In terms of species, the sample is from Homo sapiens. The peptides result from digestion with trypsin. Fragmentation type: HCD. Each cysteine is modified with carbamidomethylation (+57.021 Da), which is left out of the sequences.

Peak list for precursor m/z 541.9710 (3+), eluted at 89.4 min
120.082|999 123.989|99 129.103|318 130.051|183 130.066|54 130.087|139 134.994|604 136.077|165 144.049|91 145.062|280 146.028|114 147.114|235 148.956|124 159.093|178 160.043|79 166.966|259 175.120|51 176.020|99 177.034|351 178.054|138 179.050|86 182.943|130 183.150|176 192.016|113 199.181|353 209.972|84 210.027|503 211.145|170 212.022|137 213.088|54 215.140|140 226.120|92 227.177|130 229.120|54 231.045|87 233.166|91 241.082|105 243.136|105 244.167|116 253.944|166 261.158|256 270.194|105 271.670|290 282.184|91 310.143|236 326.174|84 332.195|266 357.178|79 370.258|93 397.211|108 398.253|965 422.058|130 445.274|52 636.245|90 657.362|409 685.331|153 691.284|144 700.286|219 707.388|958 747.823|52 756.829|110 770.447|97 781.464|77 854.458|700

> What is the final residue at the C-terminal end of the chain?
Lysine, symbol K.

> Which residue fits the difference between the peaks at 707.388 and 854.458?
The step is 147.070; phenylalanine (F) has residue mass 147.068 and matches it.

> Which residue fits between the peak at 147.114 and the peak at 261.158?
The spacing of 114.044 matches asparagine (N), whose residue mass is 114.043.

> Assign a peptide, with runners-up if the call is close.
1. RLQPPDFIDPLANK [confident, 99%]

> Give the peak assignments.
[(147.114, "y1"), (261.158, "y2"), (332.195, "y3"), (271.670, "y5^2+"), (657.362, "y6"), (770.447, "y7"), (270.194, "b2"), (398.253, "b3"), (707.388, "b6"), (854.458, "b7"), (129.103, "y1-H2O"), (130.087, "y1-NH3"), (370.258, "a3"), (183.150, "int(PL-CO)"), (211.145, "int(PL)"), (213.088, "int(PD)"), (226.120, "int(QP)"), (229.120, "int(ID)"), (282.184, "int(PLA)"), (310.143, "int(PPD)"), (326.174, "int(IDP)"), (397.211, "int(DPLA)"), (120.082, "imm(F)")]

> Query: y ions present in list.
y1, y2, y3, y5, y6 and y7.